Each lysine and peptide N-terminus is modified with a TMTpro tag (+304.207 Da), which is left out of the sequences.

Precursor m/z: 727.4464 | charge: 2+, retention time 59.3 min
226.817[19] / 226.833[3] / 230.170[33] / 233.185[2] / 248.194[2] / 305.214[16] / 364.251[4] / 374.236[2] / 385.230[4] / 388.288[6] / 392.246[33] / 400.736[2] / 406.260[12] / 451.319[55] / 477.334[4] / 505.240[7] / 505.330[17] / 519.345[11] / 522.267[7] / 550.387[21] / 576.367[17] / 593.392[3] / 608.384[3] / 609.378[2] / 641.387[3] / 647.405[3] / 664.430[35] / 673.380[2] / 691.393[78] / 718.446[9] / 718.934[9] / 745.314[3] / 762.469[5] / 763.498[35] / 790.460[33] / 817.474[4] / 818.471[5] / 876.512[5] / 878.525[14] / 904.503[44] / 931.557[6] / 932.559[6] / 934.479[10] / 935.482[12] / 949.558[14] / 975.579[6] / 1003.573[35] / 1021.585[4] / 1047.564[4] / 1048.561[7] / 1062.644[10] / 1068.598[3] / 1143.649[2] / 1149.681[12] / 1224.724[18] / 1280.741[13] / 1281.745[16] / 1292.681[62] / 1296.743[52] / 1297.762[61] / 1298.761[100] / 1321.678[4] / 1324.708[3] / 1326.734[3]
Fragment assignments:
- y1 +K, 451.319
- y2 +V, 550.387
- y3 +N, 664.430
- y4 +V, 763.498
- y5 +D, 878.525
- y6 +A, 949.558
- y7 +L, 1062.644
- b1 +S, 392.246
- b2 +L, 505.330
- b3 +A, 576.367
- b4 +D, 691.393
- b5 +V, 790.460
- b6 +N, 904.503
- b7 +V, 1003.573
- y3-NH3, 647.405
- y6-H2O, 931.557
- b4-H2O, 673.380
- a1, 364.251
- a2, 477.334
- a5, 762.469
- a6, 876.512
- a7, 975.579
- p-H2O 2+, 718.446
- p-NH3 2+, 718.934
- whole tag, 305.214
- y6-H2O iso1, 932.559
Best hit: SLADVNVK (prob. 99%)
Calculated monoisotopic mass: 1452.8797 Da
Intensity explained: 50%
Bonds covered: 7 of 7
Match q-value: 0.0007
Order not fixed by the main ion series: none

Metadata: Proteins were digested with trypsin. Analysis was carried out on Orbitrap Fusion Lumos.